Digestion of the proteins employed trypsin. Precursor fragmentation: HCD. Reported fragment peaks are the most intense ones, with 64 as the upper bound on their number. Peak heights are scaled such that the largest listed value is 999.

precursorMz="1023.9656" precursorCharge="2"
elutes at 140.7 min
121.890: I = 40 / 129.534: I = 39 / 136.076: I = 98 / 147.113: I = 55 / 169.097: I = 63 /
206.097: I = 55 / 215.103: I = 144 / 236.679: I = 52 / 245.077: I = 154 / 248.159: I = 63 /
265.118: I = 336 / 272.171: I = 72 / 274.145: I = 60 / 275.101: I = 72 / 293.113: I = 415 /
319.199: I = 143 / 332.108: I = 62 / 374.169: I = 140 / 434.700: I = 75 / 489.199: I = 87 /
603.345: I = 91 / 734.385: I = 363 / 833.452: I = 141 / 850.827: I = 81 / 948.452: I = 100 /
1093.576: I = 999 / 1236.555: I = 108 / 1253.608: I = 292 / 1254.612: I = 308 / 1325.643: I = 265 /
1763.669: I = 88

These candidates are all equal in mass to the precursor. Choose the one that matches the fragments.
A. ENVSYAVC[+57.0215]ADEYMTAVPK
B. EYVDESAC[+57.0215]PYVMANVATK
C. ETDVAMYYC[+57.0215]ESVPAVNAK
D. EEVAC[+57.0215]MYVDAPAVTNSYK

Choose B, EYVDESAC[+57.0215]PYVMANVATK. Matched ions (b and y): 1 for A, 9 for B, 1 for C and 1 for D.

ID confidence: secure
Assigned peaks: 147.113 = y1 | 248.159 = y2 | 319.199 = y3 | 603.345 = y6 | 734.385 = y7 | 833.452 = y8 | 1093.576 = y10 | 1253.608 = y11 | 293.113 = b2 | 1236.555 = y11-NH3 | 275.101 = b2-H2O | 374.169 = b3-H2O | 489.199 = b4-H2O | 265.118 = a2 | 215.103 = int. VD | 245.077 = int. DE | 332.108 = int. DES | 136.076 = imm. Y | 1254.612 = y11 isotope